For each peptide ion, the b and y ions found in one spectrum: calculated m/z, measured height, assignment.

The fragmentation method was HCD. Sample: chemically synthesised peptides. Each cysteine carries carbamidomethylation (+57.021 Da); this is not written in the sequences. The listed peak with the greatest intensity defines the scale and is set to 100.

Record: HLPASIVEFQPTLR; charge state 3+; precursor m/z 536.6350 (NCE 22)
#1 175.119 : 2 = y1
#2 243.655 : 13 = y4 2+
#3 251.150 : 6 = b2
#4 288.203 : 1 = y2
#5 307.685 : 2 = y5 2+
#6 310.182 : 8 = b6 2+
#7 359.716 : 32 = b7 2+
#8 381.219 : 12 = y6 2+
#9 389.251 : 2 = y3
#10 419.240 : 2 = b4
#11 424.237 : 28 = b8 2+
#12 445.740 : 3 = y7 2+
#13 486.303 : 100 = y4
#14 495.274 : 9 = y8 2+
#15 497.771 : 12 = b9 2+
#16 506.272 : 14 = b5
#17 561.801 : 2 = b10 2+
#18 614.362 : 28 = y5
#19 619.356 : 53 = b6
#20 679.377 : 1 = y12 2+
#21 718.425 : 28 = b7
#22 761.430 : 38 = y6
#23 847.467 : 43 = b8
#24 890.473 : 30 = y7
#25 989.541 : 6 = y8
#26 994.536 : 4 = b9
#27 1122.594 : 4 = b10

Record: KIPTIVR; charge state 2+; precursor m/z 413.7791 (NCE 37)
#1 175.119 : 26 = y1
#2 242.186 : 4 = b2
#3 274.187 : 4 = y2
#4 293.190 : 9 = y5 2+
#5 387.271 : 10 = y3
#6 488.319 : 24 = y4
#7 585.372 : 100 = y5
#8 698.456 : 5 = y6

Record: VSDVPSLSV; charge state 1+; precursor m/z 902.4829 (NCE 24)
#1 302.135 : 4 = b3
#2 401.203 : 6 = b4
#3 498.256 : 3 = b5
#4 502.287 : 100 = y5
#5 585.288 : 2 = b6
#6 601.356 : 3 = y6
#7 698.372 : 19 = b7
#8 785.404 : 8 = b8

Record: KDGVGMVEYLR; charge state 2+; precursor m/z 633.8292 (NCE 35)
#1 175.119 : 36 = y1
#2 244.129 : 23 = b2
#3 288.203 : 7 = y2
#4 301.151 : 9 = b3
#5 400.219 : 5 = b4
#6 451.266 : 19 = y3
#7 580.309 : 13 = y4
#8 588.281 : 4 = b6
#9 679.377 : 21 = y5
#10 687.349 : 2 = b7
#11 810.418 : 16 = y6
#12 816.392 : 4 = b8
#13 867.439 : 100 = y7
#14 966.508 : 15 = y8
#15 979.455 : 2 = b9
#16 1023.529 : 63 = y9
#17 1138.556 : 67 = y10

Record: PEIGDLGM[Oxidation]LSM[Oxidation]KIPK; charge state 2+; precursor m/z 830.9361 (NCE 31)
#1 147.113 : 14 = y1
#2 227.103 : 51 = b2
#3 244.166 : 100 = y2
#4 340.187 : 16 = b3
#5 357.250 : 6 = y3
#6 397.208 : 4 = b4
#7 485.345 : 2 = y4
#8 512.235 : 27 = b5
#9 575.322 : 4 = y10 2+
#10 625.319 : 8 = b6
#11 652.815 : 2 = b12 2+
#12 661.346 : 6 = y12 2+
#13 682.341 : 4 = b7
#14 709.357 : 10 = b13 2+
#15 717.888 : 18 = y13 2+
#16 719.412 : 4 = y6
#17 782.410 : 8 = y14 2+
#18 829.376 : 6 = b8
#19 832.496 : 4 = y7
#20 942.460 : 6 = b9
#21 979.531 : 2 = y8
#22 1029.492 : 2 = b10
#23 1036.553 : 14 = y9
#24 1149.637 : 8 = y10
#25 1176.527 : 4 = b11
#26 1304.622 : 10 = b12
#27 1321.685 : 10 = y12
#28 1417.707 : 22 = b13
#29 1434.770 : 4 = y13

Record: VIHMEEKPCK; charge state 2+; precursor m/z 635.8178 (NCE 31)
#1 213.160 : 2 = b2
#2 307.143 : 2 = y2
#3 350.219 : 26 = b3
#4 404.196 : 20 = y3
#5 461.212 : 1 = y7 2+
#6 481.259 : 2 = b4
#7 529.742 : 100 = y8 2+
#8 532.291 : 3 = y4
#9 562.765 : 1 = b9 2+
#10 586.284 : 8 = y9 2+
#11 610.302 : 2 = b5
#12 661.334 : 5 = y5
#13 739.344 : 2 = b6
#14 790.376 : 15 = y6
#15 867.439 : 3 = b7
#16 921.417 : 26 = y7
#17 1058.476 : 13 = y8